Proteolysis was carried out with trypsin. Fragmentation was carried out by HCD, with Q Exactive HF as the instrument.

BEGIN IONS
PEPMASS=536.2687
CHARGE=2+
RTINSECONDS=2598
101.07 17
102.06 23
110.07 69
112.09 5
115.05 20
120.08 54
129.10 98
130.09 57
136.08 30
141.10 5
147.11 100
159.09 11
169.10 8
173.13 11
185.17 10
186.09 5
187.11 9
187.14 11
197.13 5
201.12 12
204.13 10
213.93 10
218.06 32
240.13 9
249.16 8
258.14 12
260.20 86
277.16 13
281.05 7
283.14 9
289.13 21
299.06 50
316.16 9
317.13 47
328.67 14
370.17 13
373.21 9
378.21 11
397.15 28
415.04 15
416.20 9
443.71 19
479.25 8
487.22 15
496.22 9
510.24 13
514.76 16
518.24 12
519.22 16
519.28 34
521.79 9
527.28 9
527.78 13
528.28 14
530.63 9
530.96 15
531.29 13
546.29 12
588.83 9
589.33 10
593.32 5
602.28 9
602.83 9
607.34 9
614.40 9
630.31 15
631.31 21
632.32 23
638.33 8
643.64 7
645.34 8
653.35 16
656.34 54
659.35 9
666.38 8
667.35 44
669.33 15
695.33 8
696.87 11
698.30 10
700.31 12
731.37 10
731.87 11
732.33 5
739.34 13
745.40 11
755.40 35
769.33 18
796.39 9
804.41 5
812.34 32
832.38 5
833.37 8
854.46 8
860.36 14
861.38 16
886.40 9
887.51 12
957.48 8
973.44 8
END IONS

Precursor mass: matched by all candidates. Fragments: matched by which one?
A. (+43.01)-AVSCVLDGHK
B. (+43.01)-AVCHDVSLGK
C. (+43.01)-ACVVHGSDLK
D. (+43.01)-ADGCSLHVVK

The answer is C, (+43.01)-ACVVHGSDLK.

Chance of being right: 90%
Interpreted peaks: y1 147.11, y2 260.20, y5 519.28, y6 656.34, y6++ 328.67, y7 755.40, y7++ 378.21, y9 957.48, y9++ 479.25, b1 115.05, b2 218.06, b3 317.13, b4 416.20, b8 812.34, y1-H2O 129.10, y1-NH3 130.09, y6-H2O 638.33, a3 289.13, internal HGSD 397.15, immonium H 110.07